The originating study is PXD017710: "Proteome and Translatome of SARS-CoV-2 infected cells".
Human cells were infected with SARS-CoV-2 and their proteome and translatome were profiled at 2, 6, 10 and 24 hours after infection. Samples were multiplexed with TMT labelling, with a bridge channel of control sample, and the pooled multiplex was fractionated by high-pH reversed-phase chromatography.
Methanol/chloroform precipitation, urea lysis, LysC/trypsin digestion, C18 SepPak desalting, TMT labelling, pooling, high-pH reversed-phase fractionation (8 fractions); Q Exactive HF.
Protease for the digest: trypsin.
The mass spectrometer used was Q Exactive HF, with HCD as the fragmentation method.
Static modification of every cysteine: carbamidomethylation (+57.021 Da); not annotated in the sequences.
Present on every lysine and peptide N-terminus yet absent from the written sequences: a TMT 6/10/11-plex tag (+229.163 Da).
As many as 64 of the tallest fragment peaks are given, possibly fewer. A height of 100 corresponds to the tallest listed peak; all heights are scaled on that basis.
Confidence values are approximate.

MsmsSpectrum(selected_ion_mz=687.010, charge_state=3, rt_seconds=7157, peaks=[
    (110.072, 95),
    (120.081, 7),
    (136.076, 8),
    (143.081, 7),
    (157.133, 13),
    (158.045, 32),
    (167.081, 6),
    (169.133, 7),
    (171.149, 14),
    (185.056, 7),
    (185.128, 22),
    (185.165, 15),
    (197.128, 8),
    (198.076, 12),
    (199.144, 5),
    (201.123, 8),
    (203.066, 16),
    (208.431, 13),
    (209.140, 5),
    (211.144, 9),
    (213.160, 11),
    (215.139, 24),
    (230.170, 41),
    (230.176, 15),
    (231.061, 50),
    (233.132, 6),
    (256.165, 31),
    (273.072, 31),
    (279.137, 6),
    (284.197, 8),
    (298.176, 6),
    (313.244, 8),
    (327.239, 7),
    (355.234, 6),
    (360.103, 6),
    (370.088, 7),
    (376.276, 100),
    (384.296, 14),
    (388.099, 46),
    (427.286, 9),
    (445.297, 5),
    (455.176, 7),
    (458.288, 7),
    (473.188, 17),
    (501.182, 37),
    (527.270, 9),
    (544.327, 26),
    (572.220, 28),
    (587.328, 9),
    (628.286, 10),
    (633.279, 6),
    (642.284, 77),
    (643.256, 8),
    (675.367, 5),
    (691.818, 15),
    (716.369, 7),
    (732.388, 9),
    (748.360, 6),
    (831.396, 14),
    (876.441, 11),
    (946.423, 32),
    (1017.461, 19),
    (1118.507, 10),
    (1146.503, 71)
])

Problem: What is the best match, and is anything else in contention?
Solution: VEEEDDAEHVLALTM(+15.99)L [high]

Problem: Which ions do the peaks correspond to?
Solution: 110.07 is H immonium | 642.28 is b9²⁺ | 1146.50 is b8 | 230.17 is whole tag | 946.42 is b6 | 215.14 is y2-CH4SO | 1017.46 is b7 | 691.82 is b10²⁺ | 831.40 is b5 | 1118.51 is a8 | 587.33 is b3 | 284.20 is internal-VLA | 458.29 is b2 | 716.37 is b4 | 279.14 is y2 | 633.28 is b9-H2O²⁺ | 748.36 is b11²⁺ | 360.10 is internal-EDD

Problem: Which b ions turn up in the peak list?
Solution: b2, b3, b4, b5, b6, b7, b8, b9, b10 and b11.

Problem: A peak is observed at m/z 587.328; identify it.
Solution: The peak at m/z 587.328 is the ion b3, which here means the first 3 residues (VEE), charge 1+.

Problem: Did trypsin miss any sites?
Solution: No site was missed.